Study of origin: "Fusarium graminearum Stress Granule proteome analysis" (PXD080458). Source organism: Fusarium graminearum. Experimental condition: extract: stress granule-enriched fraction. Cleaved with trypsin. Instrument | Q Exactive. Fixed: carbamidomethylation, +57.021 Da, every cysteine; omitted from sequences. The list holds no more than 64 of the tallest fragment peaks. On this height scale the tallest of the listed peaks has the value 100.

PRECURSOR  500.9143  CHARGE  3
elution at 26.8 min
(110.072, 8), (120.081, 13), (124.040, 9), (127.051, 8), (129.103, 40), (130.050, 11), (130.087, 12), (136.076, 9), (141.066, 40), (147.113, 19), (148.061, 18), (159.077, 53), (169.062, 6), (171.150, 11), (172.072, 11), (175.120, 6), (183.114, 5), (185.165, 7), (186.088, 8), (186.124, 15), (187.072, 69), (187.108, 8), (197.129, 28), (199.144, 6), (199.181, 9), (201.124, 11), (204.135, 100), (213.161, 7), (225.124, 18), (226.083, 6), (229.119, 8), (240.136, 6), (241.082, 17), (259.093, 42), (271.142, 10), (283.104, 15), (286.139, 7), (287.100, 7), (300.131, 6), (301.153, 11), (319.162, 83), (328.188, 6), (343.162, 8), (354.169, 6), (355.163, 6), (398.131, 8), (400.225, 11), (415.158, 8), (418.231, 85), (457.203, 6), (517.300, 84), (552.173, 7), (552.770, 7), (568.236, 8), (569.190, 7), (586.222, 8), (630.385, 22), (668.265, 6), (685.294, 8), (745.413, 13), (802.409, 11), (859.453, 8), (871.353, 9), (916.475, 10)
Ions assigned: 129.103 y1-H2O | 130.087 y1-NH3 | 147.113 y1 | 159.077 a2 | 169.062 b2-H2O | 171.150 int. VV-CO | 172.072 int. GN | 185.165 int. LV-CO | 186.088 int. QG | 186.124 y2-H2O | 187.072 b2 | 187.108 y2-NH3 | 199.144 int. VV | 201.124 int. EV-CO | 204.135 y2 | 213.161 int. LV | 229.119 int. EV | 271.142 int. VGN | 286.139 b3 | 287.100 int. GND | 300.131 int. GNQ | 301.153 y3-H2O | 319.162 y3 | 328.188 int. DLV | 343.162 b4 | 415.158 int. QGND | 418.231 y4 | 457.203 b5 | 517.300 y5 | 568.236 b6-NH3 | 630.385 y6 | 745.413 y7 | 859.453 y8 | 871.353 b9 | 916.475 y9
First choice: GEVGNQGNDLVVN[+0.9840]GK, almost certain, 99%
Molecular formula: C61H101N19O25
Precursor mass error: -0.4 ppm
Cleavages seen: 13 of 14
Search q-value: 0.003
Source protein: Glyceraldehyde-3-phosphate dehydrogenase (FUG_LOCUS356247, A0A2H3FL45)
Protein's organism: Gibberella zeae
Neutral mass: 1499.721 Da